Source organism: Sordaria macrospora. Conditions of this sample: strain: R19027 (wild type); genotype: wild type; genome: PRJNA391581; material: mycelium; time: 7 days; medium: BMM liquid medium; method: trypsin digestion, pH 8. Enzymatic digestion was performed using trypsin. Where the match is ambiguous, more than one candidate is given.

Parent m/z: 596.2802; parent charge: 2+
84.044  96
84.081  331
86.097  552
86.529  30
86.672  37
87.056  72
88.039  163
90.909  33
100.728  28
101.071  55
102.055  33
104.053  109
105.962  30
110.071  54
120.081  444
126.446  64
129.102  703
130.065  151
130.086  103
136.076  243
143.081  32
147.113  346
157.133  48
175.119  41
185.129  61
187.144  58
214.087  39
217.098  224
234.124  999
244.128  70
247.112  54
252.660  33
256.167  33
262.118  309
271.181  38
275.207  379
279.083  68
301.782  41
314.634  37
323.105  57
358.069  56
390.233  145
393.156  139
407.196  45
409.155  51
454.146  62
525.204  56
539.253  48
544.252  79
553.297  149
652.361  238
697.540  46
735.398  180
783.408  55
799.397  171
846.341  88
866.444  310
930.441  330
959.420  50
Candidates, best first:
  NFMM[+15.9949]VYDKK [0.75]
  NFM[+15.9949]MVYDKK [0.25]
The site of the modification is ambiguous.
Protein match: Protein PBDC1 homolog (SMACR_08614, A0A8S8ZHK7)
Peak labels (top candidate):
84.081  immonium K-NH3
87.056  a1
88.039  immonium D
104.053  immonium M
120.081  immonium F
129.102  y1-H2O
130.086  y1-NH3
136.076  immonium Y
147.113  y1
234.124  a2
244.128  DK internal
247.112  M[+15.9949]V internal
262.118  b2
275.207  y2
279.083  MM[+15.9949] internal
390.233  y3
393.156  b3
539.253  y8++
553.297  y4
652.361  y5
735.398  y6-CH4SO
799.397  y6
866.444  y7-CH4SO
930.441  y7